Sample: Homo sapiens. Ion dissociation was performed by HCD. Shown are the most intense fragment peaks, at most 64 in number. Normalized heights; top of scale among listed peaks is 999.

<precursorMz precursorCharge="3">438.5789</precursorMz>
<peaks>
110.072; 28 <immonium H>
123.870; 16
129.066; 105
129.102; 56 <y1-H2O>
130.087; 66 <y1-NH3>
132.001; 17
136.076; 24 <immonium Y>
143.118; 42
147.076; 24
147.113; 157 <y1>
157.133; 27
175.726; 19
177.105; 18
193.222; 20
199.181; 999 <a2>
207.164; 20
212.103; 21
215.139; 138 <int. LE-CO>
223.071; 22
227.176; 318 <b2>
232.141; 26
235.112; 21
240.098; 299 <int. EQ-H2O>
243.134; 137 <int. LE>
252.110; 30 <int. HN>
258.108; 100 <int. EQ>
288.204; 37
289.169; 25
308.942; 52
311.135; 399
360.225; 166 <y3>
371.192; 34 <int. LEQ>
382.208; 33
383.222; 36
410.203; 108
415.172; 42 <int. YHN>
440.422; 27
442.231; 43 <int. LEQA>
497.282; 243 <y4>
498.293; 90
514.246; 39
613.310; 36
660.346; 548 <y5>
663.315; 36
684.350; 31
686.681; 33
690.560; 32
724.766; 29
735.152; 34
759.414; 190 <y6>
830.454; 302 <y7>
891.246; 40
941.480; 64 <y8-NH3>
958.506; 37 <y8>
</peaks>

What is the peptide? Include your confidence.
ILEQAVYHNVK, probability 99%

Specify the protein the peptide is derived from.
COMM domain-containing protein 10 (COMMD10, Q9Y6G5), residues 78 to 88.

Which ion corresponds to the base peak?
m/z: 199.181 | Ion: a2 | Description: the first 2 residues (IL), charge 1+, minus CO

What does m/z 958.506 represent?
At m/z 958.506 the ion is y8, which denotes the last 8 residues (QAVYHNVK), charge 1+.